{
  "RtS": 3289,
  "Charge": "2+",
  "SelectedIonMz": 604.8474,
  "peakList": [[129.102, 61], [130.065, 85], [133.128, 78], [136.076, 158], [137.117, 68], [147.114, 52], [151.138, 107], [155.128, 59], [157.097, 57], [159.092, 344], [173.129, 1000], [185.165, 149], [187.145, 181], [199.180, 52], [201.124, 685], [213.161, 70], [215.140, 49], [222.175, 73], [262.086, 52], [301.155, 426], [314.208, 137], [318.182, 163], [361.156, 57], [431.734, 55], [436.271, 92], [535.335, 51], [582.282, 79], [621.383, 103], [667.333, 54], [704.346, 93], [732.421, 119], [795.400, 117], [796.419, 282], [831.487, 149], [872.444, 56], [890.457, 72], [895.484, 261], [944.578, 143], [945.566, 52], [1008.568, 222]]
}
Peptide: TVIVNM[+15.9949]VDVAK[+4.0251] [99%]
Elemental formula: C52H89[2H]4N13O17S
Calculated monoisotopic mass: 1207.6784 Da
Precursor error: +1.5 ppm
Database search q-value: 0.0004
Protein's organism: Homo sapiens
Residues the ladder does not order: T1-V2, N5-M6, D8-V9
Interpreted peaks: 173.129 a2+ | 201.124 b2+ | 796.419 y7+ | 895.484 y8+ | 1008.568 y9+ | 831.487 y8-CH4SO+ | 185.165 internal-VI-CO | 944.578 y9-CH4SO+ | 314.208 b3+ | 732.421 y7-CH4SO+ | 151.138 y1+ | 436.271 y4+ | 133.128 y1-H2O+ | 222.175 y2+ | 213.161 internal-VI | 361.156 internal-VNM[+15.9949] | 262.086 internal-NM[+15.9949] | 535.335 y5+

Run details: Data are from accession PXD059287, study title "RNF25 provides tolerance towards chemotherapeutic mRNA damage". Source species: Homo sapiens. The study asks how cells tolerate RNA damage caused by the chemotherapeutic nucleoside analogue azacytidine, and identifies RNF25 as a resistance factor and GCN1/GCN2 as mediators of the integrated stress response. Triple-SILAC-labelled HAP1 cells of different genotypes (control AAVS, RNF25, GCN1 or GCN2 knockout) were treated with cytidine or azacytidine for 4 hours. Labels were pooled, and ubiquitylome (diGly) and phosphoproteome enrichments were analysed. Proteolytic enzyme: trypsin. The fragmentation method was HCD, and the measurements were made on Q Exactive Plus.